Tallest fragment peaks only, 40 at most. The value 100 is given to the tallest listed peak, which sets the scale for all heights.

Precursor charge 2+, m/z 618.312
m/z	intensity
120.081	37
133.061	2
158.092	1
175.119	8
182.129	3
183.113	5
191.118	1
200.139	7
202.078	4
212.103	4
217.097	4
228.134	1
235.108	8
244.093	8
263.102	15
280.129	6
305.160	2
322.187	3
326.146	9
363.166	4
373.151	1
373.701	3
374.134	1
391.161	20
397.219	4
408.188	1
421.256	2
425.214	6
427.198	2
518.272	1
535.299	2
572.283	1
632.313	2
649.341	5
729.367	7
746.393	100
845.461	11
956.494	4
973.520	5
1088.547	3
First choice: FDQVPNNVFR
Confidence: 99%
Modified residues: none
Calculated monoisotopic mass: 1234.6095 Da
Intensity explained: 90%
Backbone bonds with an ion: 9 of 9
Protein match: L-lysine-epsilon aminotransferase (EU348_22120, A0A411DTT3)
Observed mass: 1234.609 Da
Peak labels:
175.119 → y1
322.187 → y2
421.256 → y3
535.299 → y4
649.341 → y5
746.393 → y6
373.701 → y6²⁺
845.461 → y7
973.520 → y8
1088.547 → y9
263.102 → b2
391.161 → b3
158.092 → y1-NH3
305.160 → y2-NH3
518.272 → y4-NH3
632.313 → y5-NH3
729.367 → y6-NH3
956.494 → y8-NH3
373.151 → b3-H2O
374.134 → b3-NH3
235.108 → a2
363.166 → a3
200.139 → internal-QV-CO
212.103 → internal-PN
228.134 → internal-QV
244.093 → internal-DQ
326.146 → internal-PNN
425.214 → internal-VPNN
572.283 → internal-PNNVF
120.081 → Imm-F

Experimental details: Sample from Chryseobacterium sp. P567. Sample details: strain: WX1; material: cells; time: 24 h; medium: doxycycline degradation medium. Protein cleavage by trypsin. Which instrument and fragmentation? Orbitrap Exploris 480 and HCD.